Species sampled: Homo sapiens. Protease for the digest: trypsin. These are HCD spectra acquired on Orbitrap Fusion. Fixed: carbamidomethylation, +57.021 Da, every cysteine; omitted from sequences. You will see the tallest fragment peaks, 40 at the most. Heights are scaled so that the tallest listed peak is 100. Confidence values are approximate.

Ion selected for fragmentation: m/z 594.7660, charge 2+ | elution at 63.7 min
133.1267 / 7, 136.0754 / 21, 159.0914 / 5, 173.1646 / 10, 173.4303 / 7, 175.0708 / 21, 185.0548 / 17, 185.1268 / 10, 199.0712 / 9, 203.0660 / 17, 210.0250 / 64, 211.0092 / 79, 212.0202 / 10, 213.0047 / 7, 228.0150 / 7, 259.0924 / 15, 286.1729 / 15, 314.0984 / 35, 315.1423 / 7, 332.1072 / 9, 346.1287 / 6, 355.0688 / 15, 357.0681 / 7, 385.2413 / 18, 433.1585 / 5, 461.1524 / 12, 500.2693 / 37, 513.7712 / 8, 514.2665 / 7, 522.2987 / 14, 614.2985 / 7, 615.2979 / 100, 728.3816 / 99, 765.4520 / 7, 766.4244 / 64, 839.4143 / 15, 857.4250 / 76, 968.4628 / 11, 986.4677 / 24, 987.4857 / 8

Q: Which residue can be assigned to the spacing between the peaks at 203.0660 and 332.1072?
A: Between the peaks lies a gap of 129.0412, matching glutamate (E), for which the residue mass is 129.0426.

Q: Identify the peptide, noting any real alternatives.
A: DSEEIDDVTR[+10.0083] (very high)

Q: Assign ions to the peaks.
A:
| m/z | ion |
|---|---|
| 615.2979 | y5 |
| 728.3816 | y6 |
| 857.4250 | y7 |
| 500.2693 | y4 |
| 314.0984 | b3-H2O |
| 986.4677 | y8 |
| 175.0708 | a2 |
| 385.2413 | y3 |
| 185.0548 | b2-H2O |
| 203.0660 | b2 |
| 286.1729 | y2 |
| 259.0924 | internal EE |
| 839.4143 | y7-H2O |
| 461.1524 | b4 |
| 968.4628 | y8-H2O |
| 185.1268 | y1 |
| 332.1072 | b3 |
| 433.1585 | a4 |

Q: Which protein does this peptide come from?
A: RNA-binding motif protein, X-linked 2 (RBMX2, Q9Y388), residues 120 to 129.

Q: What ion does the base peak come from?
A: Identity of m/z 615.2979: y5 - the last 5 residues (DDVTR), charge 1+.

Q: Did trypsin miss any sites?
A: None.

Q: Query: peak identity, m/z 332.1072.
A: The peak at m/z 332.1072 is the ion b3, which here means the first 3 residues (DSE), charge 1+.